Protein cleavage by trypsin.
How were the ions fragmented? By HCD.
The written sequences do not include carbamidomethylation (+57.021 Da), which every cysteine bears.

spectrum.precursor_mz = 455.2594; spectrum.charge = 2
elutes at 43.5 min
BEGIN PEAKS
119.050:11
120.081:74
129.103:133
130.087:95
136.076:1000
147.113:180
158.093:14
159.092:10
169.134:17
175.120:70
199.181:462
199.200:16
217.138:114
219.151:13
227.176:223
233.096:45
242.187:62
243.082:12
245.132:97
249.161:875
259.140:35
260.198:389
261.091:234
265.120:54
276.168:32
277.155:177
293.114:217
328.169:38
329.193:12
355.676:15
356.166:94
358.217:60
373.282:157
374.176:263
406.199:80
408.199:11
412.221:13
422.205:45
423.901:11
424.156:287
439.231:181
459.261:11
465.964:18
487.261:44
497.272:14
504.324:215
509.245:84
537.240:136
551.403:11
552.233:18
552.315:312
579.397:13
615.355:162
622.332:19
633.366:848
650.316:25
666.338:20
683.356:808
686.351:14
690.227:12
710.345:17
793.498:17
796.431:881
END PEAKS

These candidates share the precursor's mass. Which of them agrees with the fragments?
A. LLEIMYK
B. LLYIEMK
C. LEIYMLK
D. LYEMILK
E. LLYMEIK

Candidate D, LYEMILK.

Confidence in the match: firm, 99%
Fragment ions: 129.10 = y1-H2O, 130.09 = y1-NH3, 136.08 = Y immonium, 147.11 = y1, 199.18 = int IL-CO, 217.14 = int MI-CO, 227.18 = int IL, 233.10 = int EM-CO, 242.19 = y2-H2O, 243.08 = int EM-H2O, 245.13 = int MI, 249.16 = a2, 260.20 = y2, 261.09 = int EM, 265.12 = int YE-CO, 277.16 = b2, 293.11 = int YE, 356.17 = int EMI-H2O, 358.22 = int MIL, 373.28 = y3, 374.18 = int EMI, 406.20 = b3, 424.16 = int YEM, 487.26 = int EMIL, 504.32 = y4, 509.25 = a4, 537.24 = b4, 615.36 = y5-H2O, 633.37 = y5, 796.43 = y6